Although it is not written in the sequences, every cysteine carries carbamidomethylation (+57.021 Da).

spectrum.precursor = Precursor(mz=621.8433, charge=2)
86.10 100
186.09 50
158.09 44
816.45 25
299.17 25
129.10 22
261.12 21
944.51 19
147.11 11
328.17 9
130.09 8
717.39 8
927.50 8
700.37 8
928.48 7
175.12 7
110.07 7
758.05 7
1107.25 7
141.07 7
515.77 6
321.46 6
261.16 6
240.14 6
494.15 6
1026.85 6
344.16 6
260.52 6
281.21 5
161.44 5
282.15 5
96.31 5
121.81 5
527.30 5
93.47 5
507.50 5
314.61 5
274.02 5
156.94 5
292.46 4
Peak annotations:
147.11  y1 +K
261.16  y2 +N
717.39  y6
816.45  y7 +V
944.51  y8 +Q
186.09  b2 +NA
299.17  b3 +I
129.10  y1-H2O
130.09  y1-NH3
700.37  y6-NH3
927.50  y8-NH3
282.15  b3-NH3
158.09  a2
344.16  QNT internal
86.10  imm L/I
Potential peptides: {"NAIQVQNTLNK": 0.99}
Modified residues: none; Molecular formula: C52H91N17O18; Calculated monoisotopic mass: 1241.6728 Da; Bonds covered: 6 of 10; Source protein: Flagellar P-ring protein (flgI, O25028); Location: 183-193; Observed mass: 1241.672 Da; Order taken from the database: N1-A2, Q6-L9

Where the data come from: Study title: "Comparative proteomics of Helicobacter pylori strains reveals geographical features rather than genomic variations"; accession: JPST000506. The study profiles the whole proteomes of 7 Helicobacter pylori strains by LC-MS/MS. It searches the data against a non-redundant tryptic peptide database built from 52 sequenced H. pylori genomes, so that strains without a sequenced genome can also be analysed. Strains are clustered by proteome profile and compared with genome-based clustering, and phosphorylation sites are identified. Conditions of this sample: organism: Helicobacter pylori. Digestion: trypsin.